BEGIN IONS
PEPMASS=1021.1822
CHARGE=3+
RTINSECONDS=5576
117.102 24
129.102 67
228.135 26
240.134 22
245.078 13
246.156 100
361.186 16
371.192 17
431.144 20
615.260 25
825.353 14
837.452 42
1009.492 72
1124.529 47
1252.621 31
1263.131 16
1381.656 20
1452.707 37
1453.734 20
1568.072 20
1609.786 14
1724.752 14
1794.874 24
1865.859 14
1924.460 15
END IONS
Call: VQKLDEDAALLAADGVAEKDGDTYVIDAR
Probability: 90%
Next best: none found
Chemical formula: C131H213N35O49 | Theoretical neutral mass: 3060.5251 Da | Mass error: -0.1 ppm | Protein match: Large ribosomal subunit protein uL15 (rpl15, A0A6C0UYD0) | Protein's organism: Haloferax volcanii | Measured neutral mass: 3060.525 Da
Peak assignments: 228.135 [b2] | 245.078 [internal DE] | 246.156 [y2] | 361.186 [y3] | 371.192 [internal DAAL] | 431.144 [internal DEDA] | 837.452 [y7] | 1009.492 [y9] | 1124.529 [y10] | 1252.621 [y11] | 1381.656 [y12] | 1452.707 [y13] | 1453.734 [b14] | 1794.874 [y17] | 1865.859 [y18]

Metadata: The biological source of the sample is Haloferax volcanii. The study maps the protein-protein interaction network of archaeal translation initiation factors and RNA polymerase subunits in Haloferax volcanii. N-terminally His6-tagged baits were overproduced in deletion or wild-type strains, affinity isolated under high salt, and co-isolated proteins identified by LC-MS/MS, with DHFR-overproducing and empty-vector strains as negative controls, in three biological replicates. Experimental condition: material: cytoplasmic extract, nickel affinity eluate; extract: His6-tag co-affinity isolation, tryptic digest. The proteins were cleaved with trypsin. The mass spectrometer used was LTQ Orbitrap Velos, with HCD as the fragmentation method.